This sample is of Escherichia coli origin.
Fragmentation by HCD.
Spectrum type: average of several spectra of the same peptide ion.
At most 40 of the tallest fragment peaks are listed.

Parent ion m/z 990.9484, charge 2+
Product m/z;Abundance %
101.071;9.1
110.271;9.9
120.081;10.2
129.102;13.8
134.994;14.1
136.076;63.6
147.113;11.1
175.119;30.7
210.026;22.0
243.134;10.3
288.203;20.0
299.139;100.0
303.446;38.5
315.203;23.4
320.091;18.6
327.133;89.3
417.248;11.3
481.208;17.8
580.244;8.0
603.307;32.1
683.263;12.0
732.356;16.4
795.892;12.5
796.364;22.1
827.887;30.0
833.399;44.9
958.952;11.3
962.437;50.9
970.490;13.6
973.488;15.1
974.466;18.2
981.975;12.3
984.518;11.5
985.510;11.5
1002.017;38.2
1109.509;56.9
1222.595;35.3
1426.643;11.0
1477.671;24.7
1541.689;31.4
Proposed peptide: YYLN(+0.98)GM(+15.99)LFETEGEELR
Chance of being right: 99%
Alternative assignments: none in contention
Calculated mass: 1979.8823 Da; Explained intensity: 69%; Backbone bonds with an ion: 12 of 15; From protein: Beta sliding clamp (dnaN, P0A988); Protein's organism: Escherichia coli; Residues whose order the peaks leave open: G5-M6, G12-E13
Marked peaks: 175.119 y1 +R, 288.203 y2 +L, 417.248 y3 +E, 603.307 y5 +GE, 732.356 y6 +E, 833.399 y7 +T, 962.437 y8 +E, 1109.509 y9 +F, 1222.595 y10 +L, 1426.643 y12 +GM(+15.99), 1541.689 y13 +N(+0.98), 827.887 y14++ +L, 327.133 b2 +YY, 1477.671 y13-CH4SO, 795.892 y14-CH4SO++, 299.139 a2, 958.952 precursor-CH4SO++, 243.134 EL internal, 320.091 N(+0.98)GM(+15.99) internal, 120.081 immonium F, 136.076 immonium Y